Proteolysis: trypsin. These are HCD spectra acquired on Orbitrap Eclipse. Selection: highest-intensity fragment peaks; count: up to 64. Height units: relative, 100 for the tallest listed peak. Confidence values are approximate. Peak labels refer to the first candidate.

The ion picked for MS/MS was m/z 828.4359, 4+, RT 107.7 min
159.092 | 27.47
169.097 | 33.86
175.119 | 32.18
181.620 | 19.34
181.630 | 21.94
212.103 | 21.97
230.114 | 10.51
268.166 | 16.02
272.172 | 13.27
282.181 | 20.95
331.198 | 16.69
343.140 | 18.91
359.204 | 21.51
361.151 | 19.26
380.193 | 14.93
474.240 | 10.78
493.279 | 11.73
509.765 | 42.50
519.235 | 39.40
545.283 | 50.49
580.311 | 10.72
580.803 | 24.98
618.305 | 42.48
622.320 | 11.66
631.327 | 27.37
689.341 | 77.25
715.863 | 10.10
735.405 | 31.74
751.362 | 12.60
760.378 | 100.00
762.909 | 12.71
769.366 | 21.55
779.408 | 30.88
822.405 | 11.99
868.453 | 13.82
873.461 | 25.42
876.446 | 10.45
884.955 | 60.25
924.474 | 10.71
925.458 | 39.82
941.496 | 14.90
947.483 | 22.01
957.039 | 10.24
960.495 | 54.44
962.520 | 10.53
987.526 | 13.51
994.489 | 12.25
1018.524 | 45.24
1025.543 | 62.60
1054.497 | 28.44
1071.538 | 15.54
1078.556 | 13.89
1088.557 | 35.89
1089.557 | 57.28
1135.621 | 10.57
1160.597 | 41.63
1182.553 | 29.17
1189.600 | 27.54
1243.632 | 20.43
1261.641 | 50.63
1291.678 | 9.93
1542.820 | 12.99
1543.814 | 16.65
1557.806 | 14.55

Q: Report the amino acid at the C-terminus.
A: R = arginine.

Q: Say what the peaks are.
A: 175.119 = y1 +R; 272.172 = y2 +P; 359.204 = y3 +S; 519.235 = y4 +C[Carbamidomethyl]; 618.305 = y5 +V; 689.341 = y6 +A; 760.378 = y7 +A; 873.461 = y8 +L; 960.495 = y9 +S; 1088.557 = y10 +Q; 1189.600 = y11 +T; 1557.806 = y15; 779.408 = y15²⁺; 884.955 = y17²⁺ +PN; 941.496 = y18²⁺ +I; 1025.543 = y20²⁺ +PA; 169.097 = b2 +AP; 268.166 = b3 +V; 493.279 = b6 +PGA; 735.405 = b8 +LE; 947.483 = b10 +PD; 1018.524 = b11 +A; 1089.557 = b12 +A; 1160.597 = b13 +A; 1261.641 = b14 +T; 1542.820 = b17 +PAI; 876.446 = y17-NH3²⁺; 1243.632 = b14-H2O; 212.103 = int. PN; 230.114 = int. TQ; 282.181 = int. PAI; 380.193 = int. PNPA; 580.311 = int. PNPASL; 1543.814 = b17 M+1

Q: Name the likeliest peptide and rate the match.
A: APVPGALEPDAAATPAIPNPASLTQSLAAVC[Carbamidomethyl]SPR - high

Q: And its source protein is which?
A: Refilin-B isoform X2 (Rflnb, A0A3L7GM50), residues 53 to 86.

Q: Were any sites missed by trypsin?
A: Missed cleavages: none.

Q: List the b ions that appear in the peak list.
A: b2, b3, b6, b8, b10, b11, b12, b13, b14 and b17.

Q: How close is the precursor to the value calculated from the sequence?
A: Calculation gives m/z 828.4330, hence an error of +3.6 ppm.